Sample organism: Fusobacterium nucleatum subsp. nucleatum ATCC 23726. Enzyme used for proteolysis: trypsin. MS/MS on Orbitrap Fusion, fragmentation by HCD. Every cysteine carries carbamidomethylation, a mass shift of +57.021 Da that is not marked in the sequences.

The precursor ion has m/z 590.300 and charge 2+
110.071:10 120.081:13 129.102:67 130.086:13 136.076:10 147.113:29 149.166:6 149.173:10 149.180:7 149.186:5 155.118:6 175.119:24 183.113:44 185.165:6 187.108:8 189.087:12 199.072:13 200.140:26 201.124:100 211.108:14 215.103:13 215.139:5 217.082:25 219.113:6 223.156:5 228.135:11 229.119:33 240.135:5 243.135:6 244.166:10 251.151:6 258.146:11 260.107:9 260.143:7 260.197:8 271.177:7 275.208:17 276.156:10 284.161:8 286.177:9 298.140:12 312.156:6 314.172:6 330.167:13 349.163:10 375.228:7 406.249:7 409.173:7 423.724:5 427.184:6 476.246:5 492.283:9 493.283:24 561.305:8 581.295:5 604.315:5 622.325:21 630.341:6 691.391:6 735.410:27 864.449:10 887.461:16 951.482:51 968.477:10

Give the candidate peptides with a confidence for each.
EVSELESMKK
Match confidence: almost certain

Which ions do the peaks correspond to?
147.113: y1 +K, 275.208: y2 +K, 406.249: y3 +M, 493.283: y4 +S, 622.325: y5 +E, 735.410: y6 +L, 864.449: y7 +E, 951.482: y8 +S, 476.246: y8++, 229.119: b2 +EV, 129.102: y1-H2O, 130.086: y1-NH3, 604.315: y5-H2O, 423.724: y7-H2O++, 211.108: b2-H2O, 298.140: b3-H2O, 427.184: b4-H2O, 201.124: a2, 581.295: parent-H2O++, 187.108: internal-VS, 189.087: internal-SE-CO, 199.072: internal-SE-H2O, 215.139: internal-EL-CO, 217.082: internal-SE, 243.135: internal-EL, 260.143: internal-MK, 312.156: internal-SEL-H2O, 330.167: internal-SEL

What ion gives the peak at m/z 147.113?
m/z 147.113 is y1: the last residue (K), charge 1+.

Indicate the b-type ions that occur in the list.
b2.

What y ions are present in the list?
y1, y2, y3, y4, y5, y6, y7 and y8.